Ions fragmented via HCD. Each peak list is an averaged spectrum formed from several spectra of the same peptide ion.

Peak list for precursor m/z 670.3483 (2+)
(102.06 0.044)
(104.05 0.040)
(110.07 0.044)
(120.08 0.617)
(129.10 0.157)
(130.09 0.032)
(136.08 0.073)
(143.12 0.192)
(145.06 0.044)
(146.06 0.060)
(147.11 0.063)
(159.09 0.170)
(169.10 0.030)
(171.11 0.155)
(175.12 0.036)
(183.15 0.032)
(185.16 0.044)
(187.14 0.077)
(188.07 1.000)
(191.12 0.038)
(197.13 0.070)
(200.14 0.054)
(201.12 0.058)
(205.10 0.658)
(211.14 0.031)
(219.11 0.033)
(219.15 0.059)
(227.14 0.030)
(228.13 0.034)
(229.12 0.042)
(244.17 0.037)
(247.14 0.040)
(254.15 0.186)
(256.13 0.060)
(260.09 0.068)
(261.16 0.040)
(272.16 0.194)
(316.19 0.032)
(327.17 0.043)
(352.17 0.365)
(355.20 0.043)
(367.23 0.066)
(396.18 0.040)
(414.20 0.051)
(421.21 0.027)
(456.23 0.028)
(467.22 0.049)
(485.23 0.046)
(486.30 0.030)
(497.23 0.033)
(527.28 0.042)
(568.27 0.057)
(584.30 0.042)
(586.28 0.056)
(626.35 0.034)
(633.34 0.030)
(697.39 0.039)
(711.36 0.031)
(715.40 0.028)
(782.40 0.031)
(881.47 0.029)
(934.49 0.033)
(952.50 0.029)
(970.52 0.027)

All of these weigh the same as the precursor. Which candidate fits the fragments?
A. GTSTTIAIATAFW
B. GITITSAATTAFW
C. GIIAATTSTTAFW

B
Series b and y, matched ions: 2 for A, 6 for B and 4 for C.

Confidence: 99%
Peak annotations:
mz,ion
205.10,y1
352.17,y2
171.11,b2
272.16,b3
486.30,b5
715.40,b8
254.15,b3-H2O
367.23,b4-H2O
626.35,b7-H2O
697.39,b8-H2O
970.52,b11-H2O
143.12,a2
244.17,a3
191.12,int AF-CO
219.11,int AF
316.19,int TIT
421.21,int TTAF
120.08,F immonium
159.09,W immonium